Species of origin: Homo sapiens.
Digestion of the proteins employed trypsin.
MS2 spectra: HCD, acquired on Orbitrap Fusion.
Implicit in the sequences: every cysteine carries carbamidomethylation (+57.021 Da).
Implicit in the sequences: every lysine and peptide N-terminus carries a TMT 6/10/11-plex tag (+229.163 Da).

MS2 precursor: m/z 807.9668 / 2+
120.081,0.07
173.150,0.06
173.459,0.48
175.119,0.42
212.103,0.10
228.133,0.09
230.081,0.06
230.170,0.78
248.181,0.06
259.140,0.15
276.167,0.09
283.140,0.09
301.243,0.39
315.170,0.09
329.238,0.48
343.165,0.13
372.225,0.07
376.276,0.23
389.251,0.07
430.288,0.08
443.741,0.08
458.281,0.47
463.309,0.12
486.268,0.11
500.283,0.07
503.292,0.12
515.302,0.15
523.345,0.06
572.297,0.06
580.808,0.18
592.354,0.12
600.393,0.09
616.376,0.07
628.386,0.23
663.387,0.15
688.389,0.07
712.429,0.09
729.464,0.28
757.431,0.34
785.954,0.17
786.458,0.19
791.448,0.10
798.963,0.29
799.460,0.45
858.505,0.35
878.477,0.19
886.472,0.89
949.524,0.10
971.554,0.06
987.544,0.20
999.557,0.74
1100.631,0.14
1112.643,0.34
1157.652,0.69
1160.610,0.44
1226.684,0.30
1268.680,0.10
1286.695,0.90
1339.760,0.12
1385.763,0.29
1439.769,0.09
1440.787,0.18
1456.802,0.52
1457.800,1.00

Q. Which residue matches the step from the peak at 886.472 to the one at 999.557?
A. Spacing 113.085 -> leucine or isoleucine (L/I), residue mass 113.084.

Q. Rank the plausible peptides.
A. {"VEGLEELINLTR": "almost certain, 99%"}

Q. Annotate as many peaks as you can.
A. [(175.119, "y1 +R"), (276.167, "y2 +T"), (389.251, "y3 +L"), (503.292, "y4 +N"), (616.376, "y5 +I"), (729.464, "y6 +L"), (858.505, "y7 +E"), (987.544, "y8 +E"), (1100.631, "y9 +L"), (1157.652, "y10 +G"), (1286.695, "y11 +E"), (329.238, "b1 +V"), (458.281, "b2 +E"), (515.302, "b3 +G"), (628.386, "b4 +L"), (757.431, "b5 +E"), (886.472, "b6 +E"), (999.557, "b7 +L"), (1112.643, "b8 +I"), (1226.684, "b9 +N"), (1339.760, "b10 +L"), (259.140, "y2-NH3"), (372.225, "y3-NH3"), (486.268, "y4-NH3"), (712.429, "y6-NH3"), (1268.680, "y11-H2O"), (301.243, "a1"), (430.288, "a2"), (600.393, "a4"), (971.554, "a7"), (798.963, "precursor-H2O²⁺"), (799.460, "precursor-NH3²⁺"), (228.133, "internal-IN"), (230.170, "whole tag")]